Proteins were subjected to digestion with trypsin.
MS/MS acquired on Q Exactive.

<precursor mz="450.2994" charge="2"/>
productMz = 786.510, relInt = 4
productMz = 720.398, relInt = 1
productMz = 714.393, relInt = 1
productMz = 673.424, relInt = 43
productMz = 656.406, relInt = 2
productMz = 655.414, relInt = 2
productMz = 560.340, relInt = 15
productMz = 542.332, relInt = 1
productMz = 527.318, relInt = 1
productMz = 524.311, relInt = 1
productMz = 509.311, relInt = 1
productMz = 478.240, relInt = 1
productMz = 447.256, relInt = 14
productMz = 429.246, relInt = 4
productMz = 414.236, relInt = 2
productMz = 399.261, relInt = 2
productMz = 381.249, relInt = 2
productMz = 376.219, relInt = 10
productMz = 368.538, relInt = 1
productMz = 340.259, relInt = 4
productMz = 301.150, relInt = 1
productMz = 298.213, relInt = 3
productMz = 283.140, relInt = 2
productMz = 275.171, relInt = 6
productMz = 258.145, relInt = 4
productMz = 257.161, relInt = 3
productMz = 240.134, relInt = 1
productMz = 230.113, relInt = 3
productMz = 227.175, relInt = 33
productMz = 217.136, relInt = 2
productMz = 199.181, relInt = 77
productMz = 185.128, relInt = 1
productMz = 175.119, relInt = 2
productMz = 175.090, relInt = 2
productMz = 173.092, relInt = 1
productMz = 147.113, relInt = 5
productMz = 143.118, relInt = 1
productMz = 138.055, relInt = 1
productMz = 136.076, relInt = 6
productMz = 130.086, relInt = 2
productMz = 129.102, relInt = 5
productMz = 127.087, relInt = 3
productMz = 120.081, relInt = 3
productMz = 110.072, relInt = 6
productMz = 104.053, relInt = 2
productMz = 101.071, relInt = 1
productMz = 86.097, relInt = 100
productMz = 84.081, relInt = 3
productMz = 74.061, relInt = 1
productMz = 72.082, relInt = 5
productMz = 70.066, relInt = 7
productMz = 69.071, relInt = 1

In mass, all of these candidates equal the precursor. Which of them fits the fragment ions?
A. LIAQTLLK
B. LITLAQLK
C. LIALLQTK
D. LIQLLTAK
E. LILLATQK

E
Series b and y, matched ions: 6 for A, 4 for B, 6 for C, 4 for D and 9 for E.

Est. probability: 0.99
Assigned peaks: 86.097: Imm-L/I, 199.181: a2, 673.424: y6, 227.175: b2, 560.340: y5, 447.256: y4, 376.219: y3, 275.171: y2, 147.113: y1, 129.102: y1-H2O, 258.145: y2-NH3, 340.259: b3, 786.510: y7, 429.246: y4-H2O, 84.081: Imm-K-NH3, 230.113: int. TQ, 298.213: int. LLA, 257.161: y2-H2O, 130.086: y1-NH3, 655.414: y6-H2O, 399.261: int. LLAT, 414.236: int. LATQ, 283.140: int. ATQ-H2O, 101.071: Imm-Q, 542.332: y5-H2O, 301.150: int. ATQ, 185.128: int. LA, 173.092: int. AT, 74.061: Imm-T